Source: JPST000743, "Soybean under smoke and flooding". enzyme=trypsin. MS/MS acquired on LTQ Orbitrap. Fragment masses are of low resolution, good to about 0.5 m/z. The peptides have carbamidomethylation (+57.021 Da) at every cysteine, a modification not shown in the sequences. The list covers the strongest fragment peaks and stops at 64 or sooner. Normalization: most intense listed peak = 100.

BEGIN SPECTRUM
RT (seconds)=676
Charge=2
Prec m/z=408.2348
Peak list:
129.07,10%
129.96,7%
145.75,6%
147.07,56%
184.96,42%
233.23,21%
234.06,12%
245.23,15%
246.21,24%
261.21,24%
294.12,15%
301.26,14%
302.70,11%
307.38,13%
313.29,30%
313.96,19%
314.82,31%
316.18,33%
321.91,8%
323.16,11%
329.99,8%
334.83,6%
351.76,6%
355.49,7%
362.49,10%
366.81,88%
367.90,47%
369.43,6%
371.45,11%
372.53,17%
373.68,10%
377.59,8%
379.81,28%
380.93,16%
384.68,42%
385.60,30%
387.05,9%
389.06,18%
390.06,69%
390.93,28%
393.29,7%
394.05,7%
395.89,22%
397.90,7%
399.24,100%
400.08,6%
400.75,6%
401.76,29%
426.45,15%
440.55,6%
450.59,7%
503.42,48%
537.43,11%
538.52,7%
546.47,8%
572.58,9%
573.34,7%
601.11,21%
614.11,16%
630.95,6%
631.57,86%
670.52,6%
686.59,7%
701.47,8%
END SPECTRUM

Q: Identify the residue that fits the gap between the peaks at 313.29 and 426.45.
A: gap=113.16; residue=leucine or isoleucine (L/I); residue mass=113.08

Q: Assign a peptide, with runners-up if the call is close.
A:
1. LAQIENK (99%)

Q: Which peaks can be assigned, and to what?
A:
mz,ion
399.24,precursor-H2O^2
631.57,y5
390.06,y3
147.07,y1
503.42,y4
184.96,b2
316.18,y5^2
313.29,b3
261.21,y2
426.45,b4
537.43,b5-H2O
129.07,y1-H2O
351.76,y6^2